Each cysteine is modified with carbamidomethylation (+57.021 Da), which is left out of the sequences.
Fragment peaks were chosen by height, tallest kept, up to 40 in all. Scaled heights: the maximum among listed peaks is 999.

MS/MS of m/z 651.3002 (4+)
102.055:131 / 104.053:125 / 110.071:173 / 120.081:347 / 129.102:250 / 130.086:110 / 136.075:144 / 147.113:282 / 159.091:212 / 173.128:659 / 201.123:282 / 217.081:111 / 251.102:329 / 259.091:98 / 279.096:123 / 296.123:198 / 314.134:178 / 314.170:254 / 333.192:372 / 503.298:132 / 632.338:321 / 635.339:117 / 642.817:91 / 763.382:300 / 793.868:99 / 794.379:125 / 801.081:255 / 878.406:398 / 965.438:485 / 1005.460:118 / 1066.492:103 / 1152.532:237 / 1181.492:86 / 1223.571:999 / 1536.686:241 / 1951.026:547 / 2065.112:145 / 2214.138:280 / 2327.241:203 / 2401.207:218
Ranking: {"HKFM(ox)VQSMFAPTDTSDMEAVWK": 0.70, "HKFMVQSM(ox)FAPTDTSDMEAVWK": 0.25}
Organism: Homo sapiens | Neutral mass: 2601.172 Da
Fragment matches (first sequence):
* 102.055 = immonium E
* 104.053 = immonium M
* 110.071 = immonium H
* 120.081 = immonium F
* 129.102 = y1-H2O
* 130.086 = y1-NH3
* 147.113 = y1
* 159.091 = immonium W
* 217.081 = internal TD
* 296.123 = internal PTD-H2O
* 314.134 = internal PTD
* 333.192 = y2
* 503.298 = y4
* 632.338 = y5
* 763.382 = y6
* 878.406 = y7
* 965.438 = y8
* 1005.460 = b8
* 1066.492 = y9
* 1152.532 = b9
* 1223.571 = b10
* 1536.686 = b13

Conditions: The sample material stems from Homo sapiens. Proteolysis: trypsin. The instrument in this experiment was Q Exactive Plus. Where isotope peaks gave a fragment's charge, it was converted to its singly charged m/z.